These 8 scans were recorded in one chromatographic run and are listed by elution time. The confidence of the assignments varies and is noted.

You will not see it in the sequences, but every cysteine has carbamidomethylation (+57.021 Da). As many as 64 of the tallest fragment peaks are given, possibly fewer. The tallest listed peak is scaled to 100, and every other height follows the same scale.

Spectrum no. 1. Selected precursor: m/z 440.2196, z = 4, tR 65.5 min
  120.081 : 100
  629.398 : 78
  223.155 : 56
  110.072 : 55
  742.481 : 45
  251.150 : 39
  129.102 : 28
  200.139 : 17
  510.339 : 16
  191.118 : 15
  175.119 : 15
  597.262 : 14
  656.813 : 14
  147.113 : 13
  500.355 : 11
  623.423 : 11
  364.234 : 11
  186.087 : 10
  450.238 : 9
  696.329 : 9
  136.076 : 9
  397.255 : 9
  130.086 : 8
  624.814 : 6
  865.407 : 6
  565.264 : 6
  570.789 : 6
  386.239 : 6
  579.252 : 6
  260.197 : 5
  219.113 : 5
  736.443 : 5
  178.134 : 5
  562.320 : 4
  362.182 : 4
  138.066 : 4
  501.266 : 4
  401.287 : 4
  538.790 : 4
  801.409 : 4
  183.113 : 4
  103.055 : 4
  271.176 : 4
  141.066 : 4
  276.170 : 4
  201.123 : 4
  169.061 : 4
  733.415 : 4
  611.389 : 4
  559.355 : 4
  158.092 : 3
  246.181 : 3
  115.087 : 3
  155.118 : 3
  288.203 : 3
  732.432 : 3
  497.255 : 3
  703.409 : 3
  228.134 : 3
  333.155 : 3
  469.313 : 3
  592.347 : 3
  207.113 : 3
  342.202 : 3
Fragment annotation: y(1) = 147.113, y(2) = 246.181, y(4) = 450.238, y(5) = 565.264, y(8) = 865.407, y(9)^2 = 497.255, y(10)^2 = 570.789, y(12)^2 = 656.813, b(2) = 219.113, b(3) = 333.155, y(1)-H2O = 129.102, y(1)-NH3 = 130.086, y(4)-CH4SO = 386.239, y(5)-CH4SO = 501.266, y(8)-CH4SO = 801.409, y(10)-CH4SO^2 = 538.790, y(12)-CH4SO^2 = 624.814, a(2) = 191.118, imm(F) = 120.081
Possible peptides:
1) FANLGDFKGDKN[Deamidated]GM[Oxidation]VK (confidence 0.98)
Modified residues: deamidation on N12 and oxidation on M14

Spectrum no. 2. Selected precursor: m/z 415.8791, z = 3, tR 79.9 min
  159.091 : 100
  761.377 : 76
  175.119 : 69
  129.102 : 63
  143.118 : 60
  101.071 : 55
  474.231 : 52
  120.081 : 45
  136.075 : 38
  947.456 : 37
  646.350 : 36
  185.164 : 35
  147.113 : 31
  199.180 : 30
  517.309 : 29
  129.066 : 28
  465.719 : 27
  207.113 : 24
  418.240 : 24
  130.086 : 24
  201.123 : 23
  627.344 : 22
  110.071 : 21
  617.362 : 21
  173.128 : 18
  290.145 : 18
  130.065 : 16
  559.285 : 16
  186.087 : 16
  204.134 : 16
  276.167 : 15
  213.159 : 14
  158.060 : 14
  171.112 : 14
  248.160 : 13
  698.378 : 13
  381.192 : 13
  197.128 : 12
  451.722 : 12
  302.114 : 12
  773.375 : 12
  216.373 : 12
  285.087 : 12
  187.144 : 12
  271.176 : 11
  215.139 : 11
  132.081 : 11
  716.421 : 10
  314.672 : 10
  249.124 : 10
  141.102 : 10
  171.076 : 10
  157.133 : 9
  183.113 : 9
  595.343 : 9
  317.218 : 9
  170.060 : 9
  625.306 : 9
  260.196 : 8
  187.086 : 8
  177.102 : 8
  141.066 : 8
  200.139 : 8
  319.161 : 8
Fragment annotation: y(1) = 175.119, y(2) = 290.145, y(3) = 418.240, y(6) = 761.377, y(6)^2 = 381.192, y(7) = 947.456, y(7)^2 = 474.231, y(9)^2 = 559.285, b(2) = 129.066, b(3) = 186.087, y(7)-NH3^2 = 465.719, a(2) = 101.071, imm(W) = 159.091
Possible peptides:
1) GAGLWEE[Methyl]AKDR (confidence 0.45)
2) GAGLWE[Methyl]EAKDR (confidence 0.40)
These differ only in where the modification sits.

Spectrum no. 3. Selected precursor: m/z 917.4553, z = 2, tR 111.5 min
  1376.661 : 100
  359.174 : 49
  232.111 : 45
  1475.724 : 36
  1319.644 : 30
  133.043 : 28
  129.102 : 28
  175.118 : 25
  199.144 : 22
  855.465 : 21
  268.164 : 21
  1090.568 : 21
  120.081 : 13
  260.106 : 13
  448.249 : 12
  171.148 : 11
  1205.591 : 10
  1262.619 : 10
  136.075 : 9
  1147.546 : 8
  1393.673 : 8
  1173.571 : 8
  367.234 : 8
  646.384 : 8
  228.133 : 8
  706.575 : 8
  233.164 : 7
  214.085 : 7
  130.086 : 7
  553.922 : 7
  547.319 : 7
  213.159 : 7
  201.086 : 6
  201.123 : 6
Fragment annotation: y(1) = 175.118, y(4) = 448.249, y(5) = 547.319, y(6) = 646.384, y(10) = 1090.568, y(11) = 1205.591, y(12) = 1262.619, y(13) = 1319.644, y(14) = 1376.661, y(15) = 1475.724, b(2) = 199.144, b(3) = 359.174, a(2) = 171.148, internal VC-CO = 232.111, internal VC = 260.106, imm(C(cam)) = 133.043
Possible peptides:
1) VVCVGGGDTS[Formyl]IDVVSVSR (confidence 0.50)
2) VVCVGGGDT[Formyl]SIDVVSVSR (confidence 0.40)
These differ only in where the modification sits.

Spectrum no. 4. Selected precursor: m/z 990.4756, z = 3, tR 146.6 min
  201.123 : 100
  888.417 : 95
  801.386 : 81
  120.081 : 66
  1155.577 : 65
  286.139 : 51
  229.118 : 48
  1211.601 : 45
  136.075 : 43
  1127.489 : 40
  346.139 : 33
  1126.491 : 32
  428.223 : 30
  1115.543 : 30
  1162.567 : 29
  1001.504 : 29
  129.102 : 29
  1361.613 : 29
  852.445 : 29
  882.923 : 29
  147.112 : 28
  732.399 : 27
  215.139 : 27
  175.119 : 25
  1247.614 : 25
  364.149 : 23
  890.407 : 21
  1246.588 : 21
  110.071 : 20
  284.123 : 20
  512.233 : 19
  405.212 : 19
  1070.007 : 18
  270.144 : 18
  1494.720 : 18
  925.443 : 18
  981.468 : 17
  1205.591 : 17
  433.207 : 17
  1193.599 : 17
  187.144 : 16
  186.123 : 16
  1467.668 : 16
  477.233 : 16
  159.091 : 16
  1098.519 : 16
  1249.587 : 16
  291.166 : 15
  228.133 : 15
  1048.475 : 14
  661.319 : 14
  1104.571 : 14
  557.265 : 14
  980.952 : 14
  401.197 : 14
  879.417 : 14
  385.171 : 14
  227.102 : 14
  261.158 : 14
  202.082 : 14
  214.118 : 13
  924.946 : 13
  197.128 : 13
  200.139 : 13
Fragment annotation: y(1) = 147.112, y(3) = 291.166, y(4) = 428.223, y(5) = 557.265, y(7) = 801.386, y(7)^2 = 401.197, y(8) = 888.417, y(9) = 1001.504, y(10) = 1115.543, y(11) = 1246.588, y(12) = 1361.613, y(16)^2 = 879.417, y(19)^2 = 1048.475, b(2) = 229.118, b(3) = 286.139, b(4) = 433.207, b(6) = 661.319, b(11) = 1211.601, b(14) = 1494.720, y(1)-H2O = 129.102, y(10)-NH3 = 1098.519, b(11)-H2O = 1193.599, a(2) = 201.123, a(4) = 405.212, internal NI-CO = 200.139, internal SN = 202.082, internal PE = 227.102, internal NI = 228.133, internal PEG = 284.123, internal PEGID = 512.233, imm(H) = 110.071, imm(F) = 120.081
Possible peptides:
1) DLGFDLLVHSNPEGIDMNISPFEHGSK with an M+1 precursor (confidence 0.99)
Modified residues: none

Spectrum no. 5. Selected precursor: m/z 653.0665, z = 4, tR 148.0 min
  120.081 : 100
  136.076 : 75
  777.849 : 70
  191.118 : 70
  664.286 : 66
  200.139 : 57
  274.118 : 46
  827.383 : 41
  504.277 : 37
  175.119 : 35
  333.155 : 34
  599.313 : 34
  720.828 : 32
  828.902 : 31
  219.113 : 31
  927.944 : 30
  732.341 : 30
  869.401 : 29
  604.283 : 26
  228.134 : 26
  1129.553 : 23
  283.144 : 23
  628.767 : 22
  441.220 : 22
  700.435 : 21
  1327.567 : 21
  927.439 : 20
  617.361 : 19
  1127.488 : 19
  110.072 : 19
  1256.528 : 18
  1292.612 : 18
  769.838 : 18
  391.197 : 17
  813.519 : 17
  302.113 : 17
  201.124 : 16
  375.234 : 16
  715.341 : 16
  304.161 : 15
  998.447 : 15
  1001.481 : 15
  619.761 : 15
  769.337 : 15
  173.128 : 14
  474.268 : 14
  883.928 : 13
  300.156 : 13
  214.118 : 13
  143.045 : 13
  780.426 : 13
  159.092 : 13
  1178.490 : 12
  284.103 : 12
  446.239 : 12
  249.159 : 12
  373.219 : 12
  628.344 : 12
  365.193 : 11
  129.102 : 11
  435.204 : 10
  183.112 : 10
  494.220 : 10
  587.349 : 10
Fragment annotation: y(1) = 175.119, y(2) = 304.161, y(4) = 604.283, y(5) = 732.341, y(6) = 869.401, y(6)^2 = 435.204, y(7) = 998.447, y(8) = 1127.488, y(9) = 1256.528, y(9)^2 = 628.767, y(10) = 1327.567, y(10)^2 = 664.286, y(11)^2 = 720.828, y(12)^2 = 777.849, y(13)^2 = 827.383, y(14)^2 = 883.928, y(15)^2 = 927.439, b(2) = 219.113, b(3) = 333.155, b(4) = 446.239, y(9)-H2O^2 = 619.761, y(12)-NH3^2 = 769.337, a(2) = 191.118, internal SL-CO = 173.128, internal SL-H2O = 183.112, internal NL-CO = 200.139, internal SL = 201.124, internal VN = 214.118, internal NL = 228.134, internal NLY = 391.197, imm(H) = 110.072, imm(F) = 120.081, imm(Y) = 136.076, y(12)-NH3^2 iso1 = 769.838, y(15)^2 iso1 = 927.944
Possible peptides:
1) AFNLYFSLVNLAEEEHQFH[Oxidation]ER (confidence 0.45)
2) something unlisted (confidence 0.55)

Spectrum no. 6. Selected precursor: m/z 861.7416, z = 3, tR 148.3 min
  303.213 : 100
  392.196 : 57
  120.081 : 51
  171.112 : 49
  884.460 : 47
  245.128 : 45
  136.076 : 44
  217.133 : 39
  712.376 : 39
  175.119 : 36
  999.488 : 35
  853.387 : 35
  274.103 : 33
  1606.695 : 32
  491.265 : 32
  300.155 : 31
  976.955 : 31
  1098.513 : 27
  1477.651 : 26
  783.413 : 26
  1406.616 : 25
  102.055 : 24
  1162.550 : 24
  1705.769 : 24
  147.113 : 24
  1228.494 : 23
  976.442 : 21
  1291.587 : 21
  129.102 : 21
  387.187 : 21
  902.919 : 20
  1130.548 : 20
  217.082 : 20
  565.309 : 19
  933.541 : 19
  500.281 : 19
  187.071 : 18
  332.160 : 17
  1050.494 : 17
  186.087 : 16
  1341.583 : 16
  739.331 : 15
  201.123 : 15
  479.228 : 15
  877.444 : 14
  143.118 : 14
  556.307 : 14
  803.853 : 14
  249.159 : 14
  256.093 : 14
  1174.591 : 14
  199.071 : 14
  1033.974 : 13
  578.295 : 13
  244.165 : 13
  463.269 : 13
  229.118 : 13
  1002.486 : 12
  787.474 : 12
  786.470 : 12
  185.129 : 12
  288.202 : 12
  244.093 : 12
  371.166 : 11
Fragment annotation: y(1) = 175.119, y(2) = 303.213, y(4) = 565.309, y(5) = 712.376, y(6) = 783.413, y(7) = 884.460, y(8) = 999.488, y(9) = 1162.550, y(10) = 1291.587, y(11) = 1406.616, y(12) = 1477.651, y(12)^2 = 739.331, y(13) = 1606.695, y(13)^2 = 803.853, y(14) = 1705.769, y(14)^2 = 853.387, y(15)^2 = 902.919, y(18)^2 = 1098.513, b(2) = 171.112, b(3) = 300.155, b(4) = 387.187, b(8) = 877.444, a(2) = 143.118, internal GE = 187.071, internal ES-H2O = 199.071, internal VE-CO = 201.123, internal ES = 217.082, internal PF-CO = 217.133, internal VE = 229.118, internal PF = 245.128, internal GES-H2O = 256.093, internal GES = 274.103, internal SPF = 332.160, internal PFF = 392.196, internal SPFF = 479.228, internal PFFV = 491.265, imm(E) = 102.055, imm(F) = 120.081, imm(Y) = 136.076
Possible peptides:
1) LGESPFFVVEADEYDTAFFDKR with an M+1 precursor (confidence 0.95)
Modified residues: none

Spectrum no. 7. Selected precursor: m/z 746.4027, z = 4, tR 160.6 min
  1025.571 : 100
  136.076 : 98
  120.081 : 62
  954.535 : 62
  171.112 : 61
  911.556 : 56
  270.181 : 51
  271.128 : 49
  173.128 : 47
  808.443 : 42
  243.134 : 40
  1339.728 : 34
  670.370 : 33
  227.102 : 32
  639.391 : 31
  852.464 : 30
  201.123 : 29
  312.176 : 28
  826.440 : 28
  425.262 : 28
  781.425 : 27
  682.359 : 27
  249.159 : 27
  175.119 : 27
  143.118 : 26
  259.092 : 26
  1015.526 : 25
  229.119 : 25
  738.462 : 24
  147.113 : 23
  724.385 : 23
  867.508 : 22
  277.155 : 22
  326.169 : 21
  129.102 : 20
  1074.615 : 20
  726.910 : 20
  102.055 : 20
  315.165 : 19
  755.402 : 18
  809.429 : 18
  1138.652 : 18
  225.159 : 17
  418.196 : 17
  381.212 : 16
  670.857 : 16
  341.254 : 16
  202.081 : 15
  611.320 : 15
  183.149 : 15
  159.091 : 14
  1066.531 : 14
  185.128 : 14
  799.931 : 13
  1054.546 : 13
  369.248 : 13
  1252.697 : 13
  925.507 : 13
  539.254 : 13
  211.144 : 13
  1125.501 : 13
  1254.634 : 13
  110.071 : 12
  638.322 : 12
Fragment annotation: none made
Possible peptides: unidentified

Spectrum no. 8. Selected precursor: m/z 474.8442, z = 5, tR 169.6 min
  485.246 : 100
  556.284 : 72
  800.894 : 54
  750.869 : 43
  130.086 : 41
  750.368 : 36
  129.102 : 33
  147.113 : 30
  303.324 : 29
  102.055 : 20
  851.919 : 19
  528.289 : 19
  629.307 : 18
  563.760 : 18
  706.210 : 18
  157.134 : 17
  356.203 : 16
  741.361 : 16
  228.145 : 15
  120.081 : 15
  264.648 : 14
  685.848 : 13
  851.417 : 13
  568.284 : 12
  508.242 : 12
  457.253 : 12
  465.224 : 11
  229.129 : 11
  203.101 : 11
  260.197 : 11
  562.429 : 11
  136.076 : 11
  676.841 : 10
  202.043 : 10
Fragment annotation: y(1) = 147.113, y(2) = 260.197, y(9)^2 = 508.242, y(11)^2 = 629.307, y(12)^2 = 685.848, y(13)^2 = 750.368, y(14)^2 = 800.894, y(15)^2 = 851.417, b(2) = 228.145, b(3) = 356.203, b(4) = 485.246, b(5) = 556.284, y(1)-H2O = 129.102, y(1)-NH3 = 130.086, y(10)-H2O^2 = 563.760, y(12)-H2O^2 = 676.841, y(13)-H2O^2 = 741.361, a(4) = 457.253, a(5) = 528.289, internal TT = 203.101, imm(E) = 102.055, y(13)^2 iso1 = 750.869, y(15)^2 iso1 = 851.919
Possible peptides:
1) ARQEAITTELIEIISGMESLK plus a calcium ion in place of two protons (+37.947 Da), site not determined (confidence 0.90)

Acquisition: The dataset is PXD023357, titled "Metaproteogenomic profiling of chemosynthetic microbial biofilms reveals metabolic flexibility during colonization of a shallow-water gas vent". Conditions of this sample: organism: microbial mat metagenome (Epsilon- and Gammaproteobacteria); material: filamentous microbial biofilm; setting: shallow-water marine gas vent, about 3 m depth; extract: total protein, Laemmli buffer and urea, in-gel trypsin digest; method: label-free nanoLC-MS/MS, C18, Q Exactive HF, data-dependent acquisition. The proteins had been digested by trypsin.